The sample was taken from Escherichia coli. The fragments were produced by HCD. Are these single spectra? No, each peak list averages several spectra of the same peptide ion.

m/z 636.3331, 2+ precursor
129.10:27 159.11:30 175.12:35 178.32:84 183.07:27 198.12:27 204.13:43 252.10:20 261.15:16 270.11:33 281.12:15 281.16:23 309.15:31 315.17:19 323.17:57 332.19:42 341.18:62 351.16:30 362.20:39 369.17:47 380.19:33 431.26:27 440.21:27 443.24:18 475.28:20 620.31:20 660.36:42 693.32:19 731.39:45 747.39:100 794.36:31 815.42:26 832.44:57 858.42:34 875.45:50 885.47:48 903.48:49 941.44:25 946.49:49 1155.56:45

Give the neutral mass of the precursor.
(m/z − 1.00728) × 2 = 1270.652 Da.

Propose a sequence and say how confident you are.
E[Glu->pyro-Glu]ASVATATQVQGK (99%)

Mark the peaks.
129.10 y1-H2O
183.07 b2
204.13 y2
252.10 b3-H2O
270.11 b3
315.17 y3-NH3
332.19 y3
341.18 a4
351.16 b4-H2O
369.17 b4
431.26 y4
440.21 b5
443.24 y9-H2O++
660.36 y6
731.39 y7
815.42 y8-NH3
832.44 y8
885.47 y9-H2O
903.48 y9

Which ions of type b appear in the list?
b2, b3, b4 and b5.

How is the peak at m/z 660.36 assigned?
The peak at m/z 660.36 belongs to y6, i.e. the last 6 residues (TQVQGK), charge 1+.

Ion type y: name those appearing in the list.
y2, y3, y4, y6, y7, y8 and y9.